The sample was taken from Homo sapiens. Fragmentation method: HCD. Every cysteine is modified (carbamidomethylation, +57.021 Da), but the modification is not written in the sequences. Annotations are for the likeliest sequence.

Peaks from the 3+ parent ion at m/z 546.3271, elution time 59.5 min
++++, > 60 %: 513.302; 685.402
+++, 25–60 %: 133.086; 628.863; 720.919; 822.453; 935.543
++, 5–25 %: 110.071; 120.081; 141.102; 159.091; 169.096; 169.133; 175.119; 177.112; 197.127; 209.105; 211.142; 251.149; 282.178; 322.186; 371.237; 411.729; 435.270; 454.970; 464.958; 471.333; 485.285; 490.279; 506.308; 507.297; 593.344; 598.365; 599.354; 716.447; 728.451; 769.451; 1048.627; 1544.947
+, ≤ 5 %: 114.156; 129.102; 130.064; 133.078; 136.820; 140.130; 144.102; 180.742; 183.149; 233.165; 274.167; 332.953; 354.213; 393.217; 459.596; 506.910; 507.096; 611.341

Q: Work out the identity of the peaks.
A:
- y1+, 175.119
- y3+, 371.237
- y4+, 485.285
- y5+, 598.365
- y6+, 685.402
- y7+, 822.453
- y7++, 411.729
- y8+, 935.543
- y9+, 1048.627
- y10++, 593.344
- y11++, 628.863
- y13++, 720.919
- y14++, 769.451
- y14+++, 513.302
- b2+, 197.127
- y3-NH3+, 354.213
- a2+, 169.133
- internal PA-CO, 141.102
- internal PA, 169.096
- internal AH, 209.105
- internal HL, 251.149
- internal PAI, 282.178
- internal IAH, 322.186
- internal IAHL, 435.270
- internal PAIAH, 490.279
- Imm-H, 110.071

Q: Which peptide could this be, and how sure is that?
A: VPAIAHLIHSLNPVR - 0.99